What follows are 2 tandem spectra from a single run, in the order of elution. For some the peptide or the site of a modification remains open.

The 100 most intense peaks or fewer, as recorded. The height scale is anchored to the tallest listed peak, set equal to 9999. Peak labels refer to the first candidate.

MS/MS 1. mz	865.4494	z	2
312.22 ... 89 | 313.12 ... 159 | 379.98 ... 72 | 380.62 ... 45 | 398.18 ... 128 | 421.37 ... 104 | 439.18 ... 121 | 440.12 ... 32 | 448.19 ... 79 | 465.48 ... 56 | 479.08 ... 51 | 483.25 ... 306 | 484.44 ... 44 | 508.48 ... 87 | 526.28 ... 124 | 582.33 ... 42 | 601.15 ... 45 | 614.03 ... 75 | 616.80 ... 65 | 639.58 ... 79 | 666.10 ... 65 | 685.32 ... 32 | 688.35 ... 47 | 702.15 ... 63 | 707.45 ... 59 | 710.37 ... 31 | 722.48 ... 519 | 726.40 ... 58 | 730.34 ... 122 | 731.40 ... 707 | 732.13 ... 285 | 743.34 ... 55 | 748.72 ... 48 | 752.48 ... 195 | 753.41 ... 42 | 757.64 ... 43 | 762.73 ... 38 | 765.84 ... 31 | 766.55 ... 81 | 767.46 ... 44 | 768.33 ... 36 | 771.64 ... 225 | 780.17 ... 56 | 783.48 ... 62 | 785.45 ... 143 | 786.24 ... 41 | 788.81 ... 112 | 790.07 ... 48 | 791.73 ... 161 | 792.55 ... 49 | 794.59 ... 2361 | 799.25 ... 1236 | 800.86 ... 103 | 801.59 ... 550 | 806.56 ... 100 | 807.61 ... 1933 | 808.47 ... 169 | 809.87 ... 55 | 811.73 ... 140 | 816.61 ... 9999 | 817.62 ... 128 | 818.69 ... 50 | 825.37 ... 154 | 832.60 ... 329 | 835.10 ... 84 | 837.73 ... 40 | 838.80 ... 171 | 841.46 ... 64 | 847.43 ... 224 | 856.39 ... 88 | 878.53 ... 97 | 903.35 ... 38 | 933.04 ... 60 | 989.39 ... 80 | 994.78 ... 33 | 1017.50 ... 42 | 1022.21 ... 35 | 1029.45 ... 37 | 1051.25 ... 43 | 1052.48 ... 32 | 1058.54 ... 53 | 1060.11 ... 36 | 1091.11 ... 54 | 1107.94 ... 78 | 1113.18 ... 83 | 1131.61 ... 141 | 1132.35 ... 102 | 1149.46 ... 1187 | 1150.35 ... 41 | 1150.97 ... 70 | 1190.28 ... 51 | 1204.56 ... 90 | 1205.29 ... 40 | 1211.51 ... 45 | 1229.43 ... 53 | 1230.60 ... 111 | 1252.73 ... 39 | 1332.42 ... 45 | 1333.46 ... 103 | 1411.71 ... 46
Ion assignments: 807.61 (y8) | 1149.46 (y12) | 731.40 (y15^2 +PSK) | 722.48 (y15-H2O^2) | 483.25 (b5-H3PO4) | 816.61 (precursor-H3PO4^2) | 484.44 (b5-H3PO4 13C) | 808.47 (y8 13C) | 1150.35 (y12 13C)
Putative peptide: TS[+79.9663]PSKPSSAPALKPGPK
Conf.: medium
Other candidates: T[+79.9663]SPSKPSSAPALKPGPK (very low)
Positional isomers that this scan does not fully resolve.

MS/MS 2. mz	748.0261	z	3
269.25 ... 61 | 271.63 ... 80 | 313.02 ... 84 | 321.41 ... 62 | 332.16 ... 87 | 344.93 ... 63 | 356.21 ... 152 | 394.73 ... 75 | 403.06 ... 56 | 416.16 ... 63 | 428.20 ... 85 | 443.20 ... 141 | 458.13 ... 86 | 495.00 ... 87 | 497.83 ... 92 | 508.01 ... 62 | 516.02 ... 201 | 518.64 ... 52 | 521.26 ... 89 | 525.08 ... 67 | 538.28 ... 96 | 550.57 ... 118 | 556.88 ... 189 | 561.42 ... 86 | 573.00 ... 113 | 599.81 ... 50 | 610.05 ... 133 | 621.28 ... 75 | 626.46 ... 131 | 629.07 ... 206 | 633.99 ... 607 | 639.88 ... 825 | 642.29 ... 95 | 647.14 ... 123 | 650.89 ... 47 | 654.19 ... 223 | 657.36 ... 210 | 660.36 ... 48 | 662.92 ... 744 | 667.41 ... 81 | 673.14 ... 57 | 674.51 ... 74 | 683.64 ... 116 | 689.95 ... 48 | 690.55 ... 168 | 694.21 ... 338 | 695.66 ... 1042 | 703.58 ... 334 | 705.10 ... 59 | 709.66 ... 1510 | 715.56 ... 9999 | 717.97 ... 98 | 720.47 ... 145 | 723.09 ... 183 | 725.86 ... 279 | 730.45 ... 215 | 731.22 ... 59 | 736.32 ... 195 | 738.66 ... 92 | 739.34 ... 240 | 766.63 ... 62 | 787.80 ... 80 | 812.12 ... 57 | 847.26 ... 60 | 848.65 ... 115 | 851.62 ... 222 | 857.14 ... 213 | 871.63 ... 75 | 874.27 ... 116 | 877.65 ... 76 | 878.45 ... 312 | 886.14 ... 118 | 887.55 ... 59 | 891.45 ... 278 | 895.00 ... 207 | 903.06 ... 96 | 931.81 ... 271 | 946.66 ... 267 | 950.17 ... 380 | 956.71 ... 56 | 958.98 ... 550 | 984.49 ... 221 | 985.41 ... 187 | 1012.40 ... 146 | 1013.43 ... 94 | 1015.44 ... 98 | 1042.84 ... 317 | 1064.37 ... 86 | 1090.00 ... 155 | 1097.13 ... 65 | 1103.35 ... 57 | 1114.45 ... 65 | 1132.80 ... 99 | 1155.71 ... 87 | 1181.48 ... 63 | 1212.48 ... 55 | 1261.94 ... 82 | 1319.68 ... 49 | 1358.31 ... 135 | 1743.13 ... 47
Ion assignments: 516.02 (y8^2) | 694.21 (y11^2 +KLD) | 851.62 (y14^2 +SLD) | 895.00 (y15^2 +S) | 958.98 (y16^2 +Q) | 639.88 (y16^3) | 1042.84 (y17^2 +S[+79.9663]) | 695.66 (y17^3) | 950.17 (y16-H2O^2) | 715.56 (precursor-H3PO4^3)
Putative peptide: SAS[+79.9663]QSSLDKLDQELKEQQK
Conf.: low
Other candidates: S[+79.9663]ASQSSLDKLDQELKEQQK (very low)
Positional isomers that this scan does not fully resolve.
Protein: C-Jun-amino-terminal kinase-interacting protein 4 (Spag9, Q58A65)

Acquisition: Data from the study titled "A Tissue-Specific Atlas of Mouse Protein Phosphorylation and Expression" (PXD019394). The sample was sourced from Mus musculus. Tissue protein extracts separated by SDS-PAGE (65 µg), gel slices digested in-gel with trypsin; phosphopeptides enriched by SCX fractionation and IMAC; LC-MS/MS on LTQ-Velos-Orbitrap. Conditions of this sample: run type: fraction series; material: testis; extract: phosphopeptides, SCX-IMAC enrichment; fraction: 12. Digestion protease: trypsin. The fragments were produced by CID. Fragment masses are of low resolution, good to about 0.5 m/z.